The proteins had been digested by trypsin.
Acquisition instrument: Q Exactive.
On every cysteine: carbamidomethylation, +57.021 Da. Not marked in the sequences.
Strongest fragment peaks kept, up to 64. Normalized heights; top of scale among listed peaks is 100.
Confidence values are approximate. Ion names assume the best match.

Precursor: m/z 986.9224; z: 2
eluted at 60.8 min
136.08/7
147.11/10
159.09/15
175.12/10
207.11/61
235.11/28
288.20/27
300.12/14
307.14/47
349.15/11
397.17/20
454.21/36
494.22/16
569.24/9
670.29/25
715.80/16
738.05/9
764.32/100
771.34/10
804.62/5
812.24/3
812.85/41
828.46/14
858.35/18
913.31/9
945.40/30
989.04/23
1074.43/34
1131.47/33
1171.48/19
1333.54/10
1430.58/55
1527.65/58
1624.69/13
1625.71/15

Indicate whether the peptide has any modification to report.
No, there is none to report.

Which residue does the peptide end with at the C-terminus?
Residue: lysine (K).

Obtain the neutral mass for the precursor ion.
M = (m/z − 1.00728) × 2 = 1971.830 Da.

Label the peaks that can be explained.
y1: 147.11
imm(W): 159.09
a2: 207.11
b2: 235.11
internal PSD: 300.12
y2: 307.14
b3: 349.15
internal PPSD: 397.17
y3: 454.21
internal PPPSD: 494.22
y4: 569.24
y5: 670.29
y12++: 715.80
y13++: 764.32
y6: 771.34
y14++: 812.85
y8: 945.40
y9: 1131.47
y11: 1333.54
y12: 1430.58
y13: 1527.65
y14: 1624.69
y14 isotope: 1625.71

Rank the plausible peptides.
SFNPPPSDWSSTTDFCK, 99%

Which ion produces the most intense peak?
m/z 764.32 corresponds to y13++, i.e. the last 13 residues (PPSDWSSTTDFCK), charge 2+.

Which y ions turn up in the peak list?
y1, y2, y3, y4, y5, y6, y8, y9, y11, y12, y13 and y14.

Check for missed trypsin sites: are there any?
Zero missed sites.

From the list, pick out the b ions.
b2 and b3.